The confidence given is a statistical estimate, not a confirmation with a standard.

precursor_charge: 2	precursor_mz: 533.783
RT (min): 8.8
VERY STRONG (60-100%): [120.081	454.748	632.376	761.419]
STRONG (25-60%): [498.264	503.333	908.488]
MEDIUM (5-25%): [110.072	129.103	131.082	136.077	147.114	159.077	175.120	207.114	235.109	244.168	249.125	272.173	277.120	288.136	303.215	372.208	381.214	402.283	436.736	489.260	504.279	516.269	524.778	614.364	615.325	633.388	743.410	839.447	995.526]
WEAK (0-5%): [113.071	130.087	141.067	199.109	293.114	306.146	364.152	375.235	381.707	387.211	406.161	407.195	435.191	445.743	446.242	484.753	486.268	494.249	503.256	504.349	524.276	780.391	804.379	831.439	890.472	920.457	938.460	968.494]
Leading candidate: ASFEETVRK
Match probability: 0.99
Not ruled out: none close
PTMs: none; Cleavages seen: 8 of 8; From protein: Stage IV sporulation protein A (DEACI_2607, A0A8S0Y3G1); Location: 262-270; Protein's organism: Acididesulfobacillus acetoxydans; Order taken from the database: none
Fragment assignments:
120.081,imm(F)
129.103,y1-H2O
130.087,y1-NH3
131.082,a2
141.067,b2-H2O
147.114,y1
159.077,b2
207.114,int SF-CO
235.109,int SF
249.125,int FE-CO
277.120,int FE
288.136,b3-H2O
303.215,y2
306.146,b3
364.152,int SFE
372.208,y6-H2O²⁺
381.214,y6²⁺
402.283,y3
406.161,int FEE
407.195,a4
435.191,b4
445.743,y7-H2O²⁺
446.242,y7-H2O²⁺ M+1
454.748,y7²⁺
486.268,int ETVR
489.260,y8-H2O²⁺
498.264,y8²⁺
503.333,y4
524.778,parent-H2O²⁺
614.364,y5-H2O
632.376,y5
743.410,y6-H2O
761.419,y6
890.472,y7-H2O
908.488,y7
920.457,b8
995.526,y8

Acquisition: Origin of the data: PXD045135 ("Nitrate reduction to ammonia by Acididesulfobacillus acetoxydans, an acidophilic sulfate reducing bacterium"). Source species: Acididesulfobacillus acetoxydans. Recorded for this sample: strain: DSM 29876; material: cells; medium: anoxic basal medium with glycerol and yeast extract; time: mid-exponential phase; treatment: nitrate as electron acceptor (20 mM nitrate). Enzymatic digestion was performed using trypsin. Fragmentation: HCD; instrument: Orbitrap Exploris 480.